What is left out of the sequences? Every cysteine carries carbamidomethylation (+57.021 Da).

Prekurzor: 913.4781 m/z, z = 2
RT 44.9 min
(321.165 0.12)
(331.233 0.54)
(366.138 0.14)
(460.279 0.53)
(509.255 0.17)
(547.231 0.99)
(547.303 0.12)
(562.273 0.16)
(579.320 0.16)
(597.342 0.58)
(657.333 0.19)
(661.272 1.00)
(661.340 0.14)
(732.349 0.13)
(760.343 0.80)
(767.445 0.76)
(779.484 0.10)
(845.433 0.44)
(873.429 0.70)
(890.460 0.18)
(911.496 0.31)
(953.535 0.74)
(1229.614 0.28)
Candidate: [Gln->pyro-Glu]-QSPGGHNVIWGLHEAIK - 99%
Chemical formula: C83H124N24O23 | Matched intensity: 84% | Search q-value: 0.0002 | Source protein: Pyrophosphate--fructose 6-phosphate 1-phosphotransferase subunit alpha (LOC123401179, F2DCT3) | Organism: Hordeum vulgare | Residues whose order the peaks leave open: Q1-H6, G11-L12, A15-K17
Ions assigned: [(331.233, "y3"), (460.279, "y4"), (547.231, "b6"), (562.273, "internal PGGHNV"), (579.320, "y5-H2O"), (597.342, "y5"), (661.272, "b7"), (732.349, "a8"), (760.343, "b8"), (767.445, "y7"), (845.433, "a9"), (873.429, "b9"), (953.535, "y8"), (1229.614, "b12")]

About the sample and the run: Sample organism: Hordeum vulgare. The study characterises the proteome of barley mitotic metaphase chromosomes purified by flow cytometric sorting, testing several nuclease-assisted protein extraction and peptide fractionation protocols. Enrichment of chromosomal proteins was assessed against the original root-tip homogenate and the chromosome-depleted fraction. Conditions of this sample: strain: Morex. Enzyme used for proteolysis: trypsin. The instrument used was maXis.